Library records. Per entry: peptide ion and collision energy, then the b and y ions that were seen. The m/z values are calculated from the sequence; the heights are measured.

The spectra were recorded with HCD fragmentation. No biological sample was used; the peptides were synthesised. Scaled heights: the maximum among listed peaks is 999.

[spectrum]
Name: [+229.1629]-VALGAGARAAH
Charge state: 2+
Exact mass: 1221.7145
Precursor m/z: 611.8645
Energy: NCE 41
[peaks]
- 156.077;999 <y1>
- 227.114;200 <y2>
- 298.151;130 <y3>
- 329.239;659 <b1>
- 400.276;529 <b2>
- 463.293;300 <b8^2>
- 498.811;60 <b9^2>
- 513.360;230 <b3>
- 534.330;70 <b10^2>
- 570.381;240 <b4>
- 582.311;60 <y6>
- 641.418;220 <b5>
- 653.348;60 <y7>
- 698.440;240 <b6>
- 710.369;240 <y8>
- 769.477;170 <b7>
- 823.453;180 <y9>
- 894.490;470 <y10>

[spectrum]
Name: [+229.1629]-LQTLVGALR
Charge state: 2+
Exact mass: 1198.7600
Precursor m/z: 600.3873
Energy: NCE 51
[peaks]
- 175.119;999 <y1>
- 288.203;70 <y2>
- 343.254;470 <b1>
- 359.240;40 <y3>
- 416.262;90 <y4>
- 471.313;589 <b2>
- 515.330;70 <y5>
- 572.361;699 <b3>
- 628.414;60 <y6>
- 685.445;320 <b4>
- 729.462;40 <y7>
- 784.513;80 <b5>
- 841.534;90 <b6>
- 857.520;30 <y8>

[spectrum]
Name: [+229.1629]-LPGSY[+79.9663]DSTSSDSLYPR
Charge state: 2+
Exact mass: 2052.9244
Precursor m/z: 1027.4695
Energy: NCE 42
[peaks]
- 175.119;300 <y1>
- 272.172;579 <y2>
- 343.254;919 <b1>
- 435.235;190 <y3>
- 440.307;40 <b2>
- 497.328;90 <b3>
- 548.319;120 <y4>
- 584.361;70 <b4>
- 635.351;999 <y5>
- 750.378;50 <y6>
- 827.390;20 <b5>
- 837.410;60 <y7>
- 924.442;100 <y8>
- 942.417;70 <b6>
- 1025.490;60 <y9>
- 1112.522;270 <y10>
- 1227.549;60 <y11>
- 1711.685;40 <y15>

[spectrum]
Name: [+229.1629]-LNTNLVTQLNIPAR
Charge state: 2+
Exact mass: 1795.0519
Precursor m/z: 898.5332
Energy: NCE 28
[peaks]
- 175.119;300 <y1>
- 246.156;30 <y2>
- 343.209;999 <y3>
- 343.254;889 <b1>
- 456.293;200 <y4>
- 457.297;440 <b2>
- 558.345;240 <b3>
- 570.336;200 <y5>
- 672.388;280 <b4>
- 683.420;160 <y6>
- 785.472;430 <b5>
- 811.478;160 <y7>
- 912.526;460 <y8>
- 985.588;130 <b7>
- 1011.595;300 <y9>
- 1113.646;110 <b8>
- 1124.679;120 <y10>
- 1226.731;80 <b9>
- 1238.722;160 <y11>
- 1339.769;120 <y12>
- 1340.774;150 <b10>
- 1453.858;370 <b11>

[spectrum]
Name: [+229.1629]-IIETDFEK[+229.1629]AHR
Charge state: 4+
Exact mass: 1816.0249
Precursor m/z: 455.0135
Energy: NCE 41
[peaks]
- 156.593;20 <y2^2>
- 175.119;390 <y1>
- 312.178;70 <y2>
- 343.254;999 <b1>
- 370.740;180 <y4^2>
- 383.215;90 <y3>
- 435.261;180 <y5^2>
- 456.338;619 <b2>
- 492.267;10 <y10^3>
- 508.796;310 <y6^2>
- 566.309;130 <y7^2>
- 585.381;300 <b3>
- 616.833;70 <y8^2>
- 681.354;20 <y9^2>
- 686.429;20 <b4>
- 801.456;110 <b5>

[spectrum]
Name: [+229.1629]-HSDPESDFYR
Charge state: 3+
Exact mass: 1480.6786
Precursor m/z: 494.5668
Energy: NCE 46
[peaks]
- 175.119;779 <y1>
- 184.118;559 <b1^2>
- 227.634;170 <b2^2>
- 243.129;10 <y3^2>
- 285.148;569 <b3^2>
- 338.182;170 <y2>
- 367.229;859 <b1>
- 454.261;230 <b2>
- 485.251;679 <y3>
- 569.288;999 <b3>
- 600.278;110 <y4>
- 687.310;310 <y5>
- 816.352;150 <y6>
- 913.405;50 <y7>